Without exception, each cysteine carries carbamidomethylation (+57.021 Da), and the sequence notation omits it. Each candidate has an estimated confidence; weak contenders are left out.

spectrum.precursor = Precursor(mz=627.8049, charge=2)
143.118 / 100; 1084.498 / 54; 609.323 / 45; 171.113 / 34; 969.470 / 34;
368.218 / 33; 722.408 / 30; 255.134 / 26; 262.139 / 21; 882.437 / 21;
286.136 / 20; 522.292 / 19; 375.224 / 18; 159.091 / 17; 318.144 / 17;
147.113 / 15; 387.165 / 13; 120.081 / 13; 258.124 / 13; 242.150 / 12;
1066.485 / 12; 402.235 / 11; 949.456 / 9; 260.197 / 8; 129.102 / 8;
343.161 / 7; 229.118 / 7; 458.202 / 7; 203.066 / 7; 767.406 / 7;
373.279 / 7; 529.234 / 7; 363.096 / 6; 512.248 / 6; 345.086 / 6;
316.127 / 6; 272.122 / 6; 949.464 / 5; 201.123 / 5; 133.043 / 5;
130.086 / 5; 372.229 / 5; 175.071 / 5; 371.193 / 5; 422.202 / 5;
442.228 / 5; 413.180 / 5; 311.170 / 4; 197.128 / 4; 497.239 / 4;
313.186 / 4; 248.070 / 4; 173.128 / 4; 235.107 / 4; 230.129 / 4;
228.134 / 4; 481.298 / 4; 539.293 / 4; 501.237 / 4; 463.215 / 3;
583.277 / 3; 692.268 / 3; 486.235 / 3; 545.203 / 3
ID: GLDSCLSFLDK - 0.80 or GLDSCISFLDK - 0.20
Leucine and isoleucine cannot be told apart here.
Observed mass: 1253.595 Da
Peak labels (first sequence):
mz,ion
147.11,y1 +K
262.14,y2 +D
375.22,y3 +L
522.29,y4 +F
609.32,y5 +S
722.41,y6 +L
882.44,y7 +C
969.47,y8 +S
1084.50,y9 +D
171.11,b2 +GL
286.14,b3 +D
129.10,y1-H2O
130.09,y1-NH3
1066.49,y9-H2O
143.12,a2
173.13,internal LS-CO
175.07,internal DS-CO
201.12,internal LS
203.07,internal DS
229.12,internal LD
235.11,internal SF
248.07,internal SC
345.09,internal DSC-H2O
363.10,internal DSC
463.22,internal SFLD
120.08,imm. F
133.04,imm. C(cam)

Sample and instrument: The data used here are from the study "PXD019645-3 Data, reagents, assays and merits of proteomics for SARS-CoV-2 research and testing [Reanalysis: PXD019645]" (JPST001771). Conditions of this sample: material: cells. For digestion, trypsin was used. MS used: Orbitrap Fusion Lumos.